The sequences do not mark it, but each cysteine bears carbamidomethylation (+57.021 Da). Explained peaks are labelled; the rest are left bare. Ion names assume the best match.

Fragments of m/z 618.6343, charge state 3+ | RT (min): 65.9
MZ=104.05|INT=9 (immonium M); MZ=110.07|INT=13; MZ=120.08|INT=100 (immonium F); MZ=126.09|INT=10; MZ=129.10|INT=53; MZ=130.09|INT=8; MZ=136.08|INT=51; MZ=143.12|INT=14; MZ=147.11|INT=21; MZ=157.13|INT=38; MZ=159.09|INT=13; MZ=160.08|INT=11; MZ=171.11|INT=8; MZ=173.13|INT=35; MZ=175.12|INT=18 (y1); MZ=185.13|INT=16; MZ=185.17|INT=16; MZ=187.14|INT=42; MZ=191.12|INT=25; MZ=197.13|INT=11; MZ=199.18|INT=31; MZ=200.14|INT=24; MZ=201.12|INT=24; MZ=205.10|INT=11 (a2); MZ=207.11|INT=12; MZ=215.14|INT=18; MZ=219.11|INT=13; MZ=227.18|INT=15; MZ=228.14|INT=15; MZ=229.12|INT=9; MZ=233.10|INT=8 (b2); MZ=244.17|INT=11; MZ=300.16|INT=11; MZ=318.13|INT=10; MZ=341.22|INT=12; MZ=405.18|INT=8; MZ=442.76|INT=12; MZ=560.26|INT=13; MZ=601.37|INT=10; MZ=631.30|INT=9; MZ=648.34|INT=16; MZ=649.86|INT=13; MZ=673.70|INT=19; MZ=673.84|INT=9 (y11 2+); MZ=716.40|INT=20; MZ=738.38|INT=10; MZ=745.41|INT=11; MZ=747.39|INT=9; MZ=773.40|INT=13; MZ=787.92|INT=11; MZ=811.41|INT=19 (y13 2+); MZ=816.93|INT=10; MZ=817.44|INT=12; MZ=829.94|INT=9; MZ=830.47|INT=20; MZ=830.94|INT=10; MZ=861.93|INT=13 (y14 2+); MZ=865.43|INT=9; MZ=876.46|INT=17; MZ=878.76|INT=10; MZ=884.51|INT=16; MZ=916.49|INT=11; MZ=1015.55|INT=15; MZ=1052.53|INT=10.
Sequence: MTFQEDINKAVECLR
Estimated confidence: strong
Could also be: none
Modified residues: only the fixed ones
Formula: C78H128N22O26S2
Monoisotopic mass: 1852.8812 Da
Mass error: -0.0 ppm
Cleavages seen: 4 of 14
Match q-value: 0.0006
Neutral mass: 1852.881 Da

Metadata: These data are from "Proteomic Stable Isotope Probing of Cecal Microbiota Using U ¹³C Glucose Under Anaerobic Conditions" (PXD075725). Sample details: organism: mouse cecal microbiota; treatment: 100% U-13C glucose labelling; medium: deoxygenated M9 medium with 0.3 g/L sodium thioglycolate; setting: anaerobic incubation. Protein cleavage by trypsin. Mass spectrometer Orbitrap Fusion Lumos, fragmentation HCD.